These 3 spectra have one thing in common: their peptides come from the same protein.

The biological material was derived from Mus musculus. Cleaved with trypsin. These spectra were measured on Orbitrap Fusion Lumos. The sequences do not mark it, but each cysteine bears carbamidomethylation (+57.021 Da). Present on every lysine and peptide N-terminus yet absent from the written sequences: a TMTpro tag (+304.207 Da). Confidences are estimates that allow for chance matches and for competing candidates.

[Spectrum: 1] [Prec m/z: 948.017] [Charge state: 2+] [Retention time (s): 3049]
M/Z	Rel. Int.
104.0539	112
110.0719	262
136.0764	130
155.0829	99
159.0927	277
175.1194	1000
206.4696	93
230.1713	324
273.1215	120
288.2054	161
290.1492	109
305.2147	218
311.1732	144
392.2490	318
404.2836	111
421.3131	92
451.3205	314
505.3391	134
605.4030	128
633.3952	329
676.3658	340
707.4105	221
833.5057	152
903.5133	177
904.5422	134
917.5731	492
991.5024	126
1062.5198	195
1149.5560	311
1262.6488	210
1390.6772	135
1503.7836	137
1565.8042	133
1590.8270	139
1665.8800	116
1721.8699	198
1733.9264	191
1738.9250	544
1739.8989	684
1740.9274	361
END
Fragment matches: {"175.1194": "y1 +R", "290.1492": "y2 +D", "676.3658": "y6", "991.5024": "y8 +WE", "1062.5198": "y9 +A", "1149.5560": "y10 +S", "1262.6488": "y11 +L", "1390.6772": "y12 +Q", "1503.7836": "y13 +L", "392.2490": "b1 +S", "505.3391": "b2 +L", "633.3952": "b3 +Q", "833.5057": "b5 +LS", "904.5422": "b6 +A", "273.1215": "y2-NH3", "605.4030": "a3", "159.0927": "immonium W", "305.2147": "tag ion"}
Best candidate: SLQLSAWESSIVDR
Certainty: 99%

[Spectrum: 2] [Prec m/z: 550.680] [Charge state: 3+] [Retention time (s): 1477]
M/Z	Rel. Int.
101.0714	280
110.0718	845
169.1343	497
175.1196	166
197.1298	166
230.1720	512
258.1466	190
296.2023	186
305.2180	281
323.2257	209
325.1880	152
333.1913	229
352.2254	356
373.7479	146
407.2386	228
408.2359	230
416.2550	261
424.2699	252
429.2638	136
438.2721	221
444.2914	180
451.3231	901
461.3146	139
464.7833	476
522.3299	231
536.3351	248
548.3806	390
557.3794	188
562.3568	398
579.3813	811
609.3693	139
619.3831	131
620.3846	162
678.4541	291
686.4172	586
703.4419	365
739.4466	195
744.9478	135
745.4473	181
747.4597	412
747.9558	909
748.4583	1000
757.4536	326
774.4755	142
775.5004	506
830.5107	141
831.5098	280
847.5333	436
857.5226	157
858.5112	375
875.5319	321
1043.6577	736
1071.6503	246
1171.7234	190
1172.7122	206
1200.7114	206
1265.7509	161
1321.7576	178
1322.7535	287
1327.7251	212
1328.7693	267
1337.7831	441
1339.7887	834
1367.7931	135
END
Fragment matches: {"451.3231": "y1 +K", "579.3813": "y2 +Q", "678.4541": "y3 +V", "775.5004": "y4 +P", "461.3146": "b1 +R", "703.4419": "b3 +LE", "352.2254": "b3^2", "774.4755": "b4 +A", "875.5319": "b5 +T", "438.2721": "b5^2", "1071.6503": "b7 +PV", "536.3351": "b7^2", "562.3568": "y2-NH3", "1171.7234": "y8-H2O", "557.3794": "b2-NH3", "686.4172": "b3-NH3", "757.4536": "b4-NH3", "857.5226": "b5-H2O", "858.5112": "b5-NH3", "429.2638": "b5-H2O^2", "847.5333": "a5", "1043.6577": "a7", "325.1880": "internal PVQ", "101.0714": "immonium Q", "305.2180": "tag ion"}
Best candidate: RLEATPVQK
Certainty: 99%

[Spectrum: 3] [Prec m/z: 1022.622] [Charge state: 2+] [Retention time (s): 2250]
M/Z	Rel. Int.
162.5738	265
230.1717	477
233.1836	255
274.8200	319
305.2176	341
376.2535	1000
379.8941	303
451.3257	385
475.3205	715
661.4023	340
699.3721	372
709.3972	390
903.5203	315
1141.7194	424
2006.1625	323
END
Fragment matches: {"451.3257": "y1 +K", "709.3972": "y3 +EE", "1141.7194": "y4 +K", "376.2535": "b1 +A", "475.3205": "b2 +V", "661.4023": "b3 +W", "903.5203": "b5 +LE", "305.2176": "tag ion"}
Best candidate: AVWLEKEEK
Certainty: 99%

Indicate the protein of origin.
MAP7 domain-containing protein 1 (Map7d1, A2AJI0).

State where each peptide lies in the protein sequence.
AVWLEKEEK (160-168), SLQLSAWESSIVDR (288-301), RLEATPVQK (408-416).

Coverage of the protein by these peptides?
Residues covered: 32; residues in the protein: 846; coverage: 4%.